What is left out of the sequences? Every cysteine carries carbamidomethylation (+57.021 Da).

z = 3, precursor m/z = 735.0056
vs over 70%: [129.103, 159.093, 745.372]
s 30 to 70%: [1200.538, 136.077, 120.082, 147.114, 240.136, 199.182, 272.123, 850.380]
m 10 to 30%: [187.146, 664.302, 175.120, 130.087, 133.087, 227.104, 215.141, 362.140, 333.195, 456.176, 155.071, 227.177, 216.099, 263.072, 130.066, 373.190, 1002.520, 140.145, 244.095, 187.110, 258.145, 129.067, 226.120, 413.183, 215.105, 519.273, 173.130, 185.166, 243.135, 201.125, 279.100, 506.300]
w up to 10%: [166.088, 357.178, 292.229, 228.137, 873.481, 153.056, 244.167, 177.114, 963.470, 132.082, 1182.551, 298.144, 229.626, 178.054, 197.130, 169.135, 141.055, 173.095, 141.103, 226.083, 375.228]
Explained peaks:
147.114 → y1 +K
333.195 → y2 +W
519.273 → y3 +W
745.372 → y5 +PE
373.190 → y5++
1200.538 → y9
272.123 → b3 +GDV
129.103 → y1-H2O
130.087 → y1-NH3
362.140 → internal DVM[+15.9949]
413.183 → internal PEW
456.176 → internal PEND
159.093 → imm W
Likeliest peptide: GDVM[+15.9949]DVIEKPENDPEWWK
Estimated probability: 90%
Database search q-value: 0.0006 | Protein: SH2/SH3 adapter protein NCK1 (NCK1, P16333) | Order taken from the database: G1-V3, M4-K9, P10-D13, P14-E15

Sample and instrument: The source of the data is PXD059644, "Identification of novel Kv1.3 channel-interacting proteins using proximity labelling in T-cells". Sample source (organism): Homo sapiens. The sample: strain: Jurkat clone E6-1; material: cells; medium: RPMI-1640 with 10% FBS. Proteins were proteolysed with trypsin. Mass spectrometer: Q Exactive. The software merged each recognised isotope cluster into one peak at charge 1.